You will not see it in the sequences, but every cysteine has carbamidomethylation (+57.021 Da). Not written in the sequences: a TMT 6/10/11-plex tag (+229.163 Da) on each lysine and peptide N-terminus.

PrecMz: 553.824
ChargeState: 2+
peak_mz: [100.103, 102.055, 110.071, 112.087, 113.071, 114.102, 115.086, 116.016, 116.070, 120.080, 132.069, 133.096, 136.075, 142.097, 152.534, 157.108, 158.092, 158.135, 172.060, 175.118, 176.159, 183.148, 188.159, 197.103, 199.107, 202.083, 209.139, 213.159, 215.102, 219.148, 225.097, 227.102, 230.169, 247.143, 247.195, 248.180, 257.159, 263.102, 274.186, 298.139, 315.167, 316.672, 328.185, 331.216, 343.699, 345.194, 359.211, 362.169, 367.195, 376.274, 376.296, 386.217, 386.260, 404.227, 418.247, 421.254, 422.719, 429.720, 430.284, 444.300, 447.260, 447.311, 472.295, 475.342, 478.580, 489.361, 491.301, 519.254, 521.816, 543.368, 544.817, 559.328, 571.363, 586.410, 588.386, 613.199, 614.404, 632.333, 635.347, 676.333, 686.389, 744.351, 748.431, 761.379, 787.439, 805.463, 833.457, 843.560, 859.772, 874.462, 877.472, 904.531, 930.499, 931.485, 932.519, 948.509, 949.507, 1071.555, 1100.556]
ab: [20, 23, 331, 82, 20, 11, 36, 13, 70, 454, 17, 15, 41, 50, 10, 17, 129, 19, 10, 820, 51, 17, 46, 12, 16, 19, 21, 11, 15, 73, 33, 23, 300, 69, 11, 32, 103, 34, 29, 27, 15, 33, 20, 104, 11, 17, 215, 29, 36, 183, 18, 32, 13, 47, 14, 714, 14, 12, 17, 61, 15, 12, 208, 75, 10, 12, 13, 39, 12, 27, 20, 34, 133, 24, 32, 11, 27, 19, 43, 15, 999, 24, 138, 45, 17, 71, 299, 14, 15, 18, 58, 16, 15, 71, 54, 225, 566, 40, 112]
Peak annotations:
y1+ 175.118
y2+ 274.186
y3+ 421.254
y5+ 635.347
y6+ 748.431
b1+ 359.211
b2+ 472.295
b3+ 571.363
b4+ 686.389
b5+ 833.457
b6+ 932.519
y1-H2O+ 157.108
y1-NH3+ 158.092
y2-NH3+ 257.159
y3-NH3+ 404.227
y4-NH3+ 519.254
a1+ 331.216
a2+ 444.300
a3+ 543.368
a5+ 805.463
a6+ 904.531
precursor-H2O++ 544.817
internal-LV 213.159
internal-VD 215.102
internal-FV-CO 219.148
internal-FV 247.143
internal-DF 263.102
internal-LVD 328.185
internal-VDF 362.169
E immonium 102.055
R-NH3 immonium 112.087
F immonium 120.080
cleaved tag 230.169
ID: ELVDFVR
How sure: secure, 99%
Modifications: only the fixed ones; Formula: C48[13C]4H84N11[15N]O14; Theoretical neutral mass: 1105.6334 Da; Backbone bonds with an ion: 6 of 6; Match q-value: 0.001; Source protein: AAA+ ATPase domain-containing protein (NEMVEDRAFT_v1g244806, A7SF03); Residues: 1003-1009; Measured neutral mass: 1105.633 Da; Stretches of unproven order: none

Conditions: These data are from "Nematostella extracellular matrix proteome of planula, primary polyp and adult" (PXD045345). Species: Nematostella vectensis. Conditions of this sample: material: decellularized mesoglea (extracellular matrix). The proteins had been digested by trypsin. Analysis was carried out on Q Exactive.